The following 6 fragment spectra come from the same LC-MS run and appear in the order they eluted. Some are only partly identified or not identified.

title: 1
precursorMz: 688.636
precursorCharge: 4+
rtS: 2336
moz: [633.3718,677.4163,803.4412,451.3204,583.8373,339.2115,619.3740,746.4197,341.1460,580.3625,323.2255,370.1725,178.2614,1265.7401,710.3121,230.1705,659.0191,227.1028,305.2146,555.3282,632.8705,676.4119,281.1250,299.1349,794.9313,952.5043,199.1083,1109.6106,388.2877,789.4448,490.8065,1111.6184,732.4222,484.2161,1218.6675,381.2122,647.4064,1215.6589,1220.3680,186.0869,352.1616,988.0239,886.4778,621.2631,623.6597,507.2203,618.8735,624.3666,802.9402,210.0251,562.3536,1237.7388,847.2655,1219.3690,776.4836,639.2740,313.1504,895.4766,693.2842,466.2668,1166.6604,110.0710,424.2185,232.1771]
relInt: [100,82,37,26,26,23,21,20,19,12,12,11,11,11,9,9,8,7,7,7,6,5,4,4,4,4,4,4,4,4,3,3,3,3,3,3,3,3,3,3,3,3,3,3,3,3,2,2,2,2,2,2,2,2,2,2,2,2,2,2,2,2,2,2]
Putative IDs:
1) [TMTpro]-EK[TMTpro]NEGVPENPSNAVPEK[TMTpro] picked at isotope +1 (99%)
Calculated monoisotopic mass: 2749.5068 Da; Explained intensity: 75%; Taxon: Mus musculus; Neutral mass: 2750.515 Da (M+1 peak)
Annotation: int. NA (186.09); int. PE-CO (199.11); int. PE (227.10); int. NPS-H2O (281.13); int. NPS (299.13); cleaved tag (305.21); y3++ (339.21); int. PEN (341.15); int. PSNA (370.17); y1 (451.32); b3++ (490.81); b4++ (555.33); y2-H2O (562.35); y2 (580.36); b5++ (583.84); b6-H2O++ (624.37); b6++ (633.37); int. PENPSN (639.27); y3 (677.42); b8++ (746.42); y4 (776.48); b9-NH3++ (794.93); b9++ (803.44); b11-H2O++ (886.48); b11++ (895.48); b12++ (952.50); b13++ (988.02); b5 (1166.66); a6 (1237.74); b6 (1265.74)

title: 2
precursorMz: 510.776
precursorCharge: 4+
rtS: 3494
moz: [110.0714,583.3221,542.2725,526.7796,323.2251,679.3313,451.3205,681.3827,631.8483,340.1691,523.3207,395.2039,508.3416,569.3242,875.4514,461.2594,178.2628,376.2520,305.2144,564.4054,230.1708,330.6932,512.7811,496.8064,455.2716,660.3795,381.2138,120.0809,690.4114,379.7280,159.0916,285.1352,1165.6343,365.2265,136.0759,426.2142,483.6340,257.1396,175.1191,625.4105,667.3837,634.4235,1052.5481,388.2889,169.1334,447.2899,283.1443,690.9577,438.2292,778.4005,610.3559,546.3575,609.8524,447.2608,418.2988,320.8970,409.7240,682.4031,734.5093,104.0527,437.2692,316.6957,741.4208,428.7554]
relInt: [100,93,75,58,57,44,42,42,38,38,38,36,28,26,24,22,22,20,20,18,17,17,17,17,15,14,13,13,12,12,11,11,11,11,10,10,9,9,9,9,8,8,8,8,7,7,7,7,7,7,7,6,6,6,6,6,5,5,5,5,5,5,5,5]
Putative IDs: no peptide assigned
Neutral mass: 2039.075 Da

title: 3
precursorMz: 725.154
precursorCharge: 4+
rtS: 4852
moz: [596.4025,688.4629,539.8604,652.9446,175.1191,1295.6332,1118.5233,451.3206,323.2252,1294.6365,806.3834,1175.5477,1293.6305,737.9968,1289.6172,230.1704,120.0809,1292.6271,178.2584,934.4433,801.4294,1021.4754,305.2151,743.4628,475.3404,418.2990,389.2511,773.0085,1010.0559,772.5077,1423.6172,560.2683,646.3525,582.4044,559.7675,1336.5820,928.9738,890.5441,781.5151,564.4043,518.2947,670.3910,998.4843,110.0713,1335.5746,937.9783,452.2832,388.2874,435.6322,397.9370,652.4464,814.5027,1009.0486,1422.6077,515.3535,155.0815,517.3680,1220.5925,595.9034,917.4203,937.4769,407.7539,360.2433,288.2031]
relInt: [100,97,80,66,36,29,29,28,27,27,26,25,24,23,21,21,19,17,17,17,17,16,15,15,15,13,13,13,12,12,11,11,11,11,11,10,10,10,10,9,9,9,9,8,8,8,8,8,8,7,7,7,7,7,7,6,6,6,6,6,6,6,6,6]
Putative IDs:
1) [TMTpro]-LVK[TMTpro]EIIAVSC[Carbamidomethyl]GPSQC[Carbamidomethyl]QETIR picked at isotope +1 (99%)
Calculated monoisotopic mass: 2895.5807 Da; Explained intensity: 62%; Neutral mass: 2896.587 Da (M+1 peak)
Annotation: int. GP (155.08); y1 (175.12); y2 (288.20); cleaved tag (305.22); y3 (389.25); b1 (418.30); b3++ (475.34); b2 (517.37); y4 (518.29); b4++ (539.86); y9++ (559.77); y9++ isotope (560.27); b5++ (596.40); y5 (646.35); b6++ (652.94); b7++ (688.46); b8++ (738.00); b9-H2O++ (772.51); b9-H2O++ isotope (773.01); b9++ (781.52); y6 (806.38); y7-NH3 (917.42); y7 (934.44); y8 (1021.48); y9 (1118.52); y10 (1175.55); y11 (1335.57); y11 isotope (1336.58); y12 (1422.61); y12 isotope (1423.62)

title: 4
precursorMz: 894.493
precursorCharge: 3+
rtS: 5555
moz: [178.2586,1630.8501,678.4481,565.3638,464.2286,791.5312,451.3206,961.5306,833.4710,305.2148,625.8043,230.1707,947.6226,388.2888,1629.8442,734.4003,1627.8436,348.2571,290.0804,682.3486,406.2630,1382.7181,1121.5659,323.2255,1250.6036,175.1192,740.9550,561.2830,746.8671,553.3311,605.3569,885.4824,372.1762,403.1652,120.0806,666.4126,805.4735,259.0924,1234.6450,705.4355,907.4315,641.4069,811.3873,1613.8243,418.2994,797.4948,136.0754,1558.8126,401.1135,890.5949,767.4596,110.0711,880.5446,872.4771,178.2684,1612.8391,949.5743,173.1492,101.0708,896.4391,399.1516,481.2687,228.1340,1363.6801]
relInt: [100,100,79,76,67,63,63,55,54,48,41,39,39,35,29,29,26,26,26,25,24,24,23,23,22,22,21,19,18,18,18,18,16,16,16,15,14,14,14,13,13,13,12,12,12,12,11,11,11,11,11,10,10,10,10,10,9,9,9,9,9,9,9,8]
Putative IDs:
1) K[TMTpro]GDEVQC[Carbamidomethyl]EIEELGVIINK[TMTpro] (98%)
Calculated monoisotopic mass: 2680.4603 Da; Explained intensity: 50%; Taxon: Mus musculus; Neutral mass: 2680.457 Da
Annotation: Q immonium (101.07); int. VQ (228.13); int. EE (259.09); int. C[Carbamidomethyl]E (290.08); cleaved tag (305.21); int. EIE (372.18); int. C[Carbamidomethyl]EI (403.17); y1 (451.32); b6++ (481.27); b7++ (561.28); y2 (565.36); b3 (605.36); b8++ (625.80); y3 (678.45); b9++ (682.35); b4 (734.40); b10++ (746.87); y4 (791.53); a5 (805.47); b11++ (811.39); b5 (833.47); y5 (890.59); b13++ (896.44); y6 (947.62); b6 (961.53); b7 (1121.57); b8 (1250.60); b9 (1363.68)

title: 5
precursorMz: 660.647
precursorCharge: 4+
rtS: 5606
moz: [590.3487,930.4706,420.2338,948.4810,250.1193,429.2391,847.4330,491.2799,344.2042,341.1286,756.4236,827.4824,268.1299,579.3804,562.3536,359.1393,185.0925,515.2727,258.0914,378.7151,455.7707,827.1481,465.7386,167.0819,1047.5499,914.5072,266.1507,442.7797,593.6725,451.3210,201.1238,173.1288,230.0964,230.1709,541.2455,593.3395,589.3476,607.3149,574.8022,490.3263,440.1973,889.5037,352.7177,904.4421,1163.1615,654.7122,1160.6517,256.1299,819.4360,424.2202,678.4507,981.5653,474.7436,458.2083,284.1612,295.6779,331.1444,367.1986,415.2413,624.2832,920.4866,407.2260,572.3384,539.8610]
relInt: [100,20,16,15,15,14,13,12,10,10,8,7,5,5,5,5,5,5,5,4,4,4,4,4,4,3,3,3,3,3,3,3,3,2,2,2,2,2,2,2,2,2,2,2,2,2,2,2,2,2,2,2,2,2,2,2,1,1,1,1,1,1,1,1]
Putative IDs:
1) [TMTpro]-K[TMTpro]LEVYQSIADLAVGAK[TMTpro] + a sodium ion in place of a proton (+21.982 Da) (site open) (40%)
Neutral mass: 2638.559 Da
Annotation: y1 (451.32); b3++ (490.33); b4++ (539.86); y3-NH3 (562.35); y3 (579.38); y4 (678.45); b10++ (889.50); b12++ (981.57)

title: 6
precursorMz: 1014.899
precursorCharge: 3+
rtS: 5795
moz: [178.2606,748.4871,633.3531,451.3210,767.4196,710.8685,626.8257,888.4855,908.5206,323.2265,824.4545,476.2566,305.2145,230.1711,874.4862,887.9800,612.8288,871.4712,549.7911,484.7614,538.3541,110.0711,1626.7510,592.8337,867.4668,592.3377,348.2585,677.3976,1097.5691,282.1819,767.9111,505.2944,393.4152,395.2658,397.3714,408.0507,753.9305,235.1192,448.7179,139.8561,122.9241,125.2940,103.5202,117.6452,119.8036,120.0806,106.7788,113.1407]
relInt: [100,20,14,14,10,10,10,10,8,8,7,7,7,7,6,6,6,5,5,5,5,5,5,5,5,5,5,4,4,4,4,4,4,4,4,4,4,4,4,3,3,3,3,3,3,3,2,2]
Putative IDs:
1) [TMTpro]-AEQPHTFHPALLQFLVC[Carbamidomethyl]PLSK[TMTpro] picked at isotope +1 (70%)
2) [TMTpro]-AEQPHTFHPALLQ[Deamidated]FLVC[Carbamidomethyl]PLSK[TMTpro] (30%)
Taxon: Mus musculus; Neutral mass: 3041.675 Da (M+1 peak)
Annotation (first sequence): H immonium (110.07); F immonium (120.08); int. PAL (282.18); cleaved tag (305.21); a1 (348.26); int. PALL (395.27); y1 (451.32); b6++ (484.76); b2 (505.29); y2 (538.35); b8++ (626.83); b3 (633.35); b10++ (710.87); y4 (748.49); b11++ (767.42); b5 (867.47); b13++ (887.98); b13++ isotope (888.49); y5 (908.52); b7-H2O (1097.57)

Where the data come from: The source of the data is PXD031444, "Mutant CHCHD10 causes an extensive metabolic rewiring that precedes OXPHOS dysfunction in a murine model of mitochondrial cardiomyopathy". The specimen is from Mus musculus. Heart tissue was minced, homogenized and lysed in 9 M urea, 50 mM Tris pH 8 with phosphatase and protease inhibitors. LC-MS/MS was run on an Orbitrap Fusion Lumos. The sample: material: heart. Proteolytic enzyme: trypsin. How were the spectra acquired? On Orbitrap Fusion Lumos, using HCD.